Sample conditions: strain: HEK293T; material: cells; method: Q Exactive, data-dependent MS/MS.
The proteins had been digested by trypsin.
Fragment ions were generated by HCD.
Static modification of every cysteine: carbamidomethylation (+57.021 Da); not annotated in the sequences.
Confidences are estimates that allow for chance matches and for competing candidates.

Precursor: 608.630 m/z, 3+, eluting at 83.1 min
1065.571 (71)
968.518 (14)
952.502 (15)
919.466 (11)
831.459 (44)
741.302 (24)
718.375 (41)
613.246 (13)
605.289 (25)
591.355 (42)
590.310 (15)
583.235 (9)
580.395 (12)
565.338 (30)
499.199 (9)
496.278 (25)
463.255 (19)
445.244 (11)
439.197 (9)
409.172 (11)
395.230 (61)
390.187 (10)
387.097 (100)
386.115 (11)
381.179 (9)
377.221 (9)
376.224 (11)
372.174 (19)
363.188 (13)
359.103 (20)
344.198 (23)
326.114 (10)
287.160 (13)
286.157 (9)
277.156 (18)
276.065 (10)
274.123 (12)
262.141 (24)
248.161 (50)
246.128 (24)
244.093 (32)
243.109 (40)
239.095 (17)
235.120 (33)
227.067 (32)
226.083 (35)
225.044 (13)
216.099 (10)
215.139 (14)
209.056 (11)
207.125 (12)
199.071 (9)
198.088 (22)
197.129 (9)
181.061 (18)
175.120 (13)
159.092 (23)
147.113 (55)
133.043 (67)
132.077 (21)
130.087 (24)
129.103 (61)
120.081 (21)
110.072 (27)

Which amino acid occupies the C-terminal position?
K (lysine).

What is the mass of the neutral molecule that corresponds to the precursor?
1822.868 Da, calculated as (m/z − 1.00728) × 3.

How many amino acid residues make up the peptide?
15 residues long.

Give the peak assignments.
110.072 [imm(H)] | 129.103 [y1-H2O] | 130.087 [y1-NH3] | 133.043 [imm(C(cam))] | 147.113 [y1] | 207.125 [internal-PH-CO] | 216.099 [a2] | 226.083 [b2-H2O] | 227.067 [b2-NH3] | 235.120 [internal-PH] | 243.109 [internal-NQ] | 244.093 [b2] | 246.128 [y4²⁺] | 262.141 [y2] | 274.123 [internal-CI] | 276.065 [internal-DC] | 363.188 [y3] | 386.115 [b3-H2O] | 387.097 [b3-NH3] | 499.199 [b4-H2O] | 605.289 [y5] | 613.246 [b5-H2O] | 718.375 [y6] | 741.302 [b6-H2O] | 831.459 [y7] | 968.518 [y8] | 1065.571 [y9]

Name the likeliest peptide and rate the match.
QDCINQPHLLNQTDK
Assignment confidence: 99%

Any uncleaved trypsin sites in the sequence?
It has none.

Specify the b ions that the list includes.
b2.

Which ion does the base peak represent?
The ion at m/z 387.097 is b3-NH3, corresponding to the first 3 residues (QDC), charge 1+ after loss of ammonia.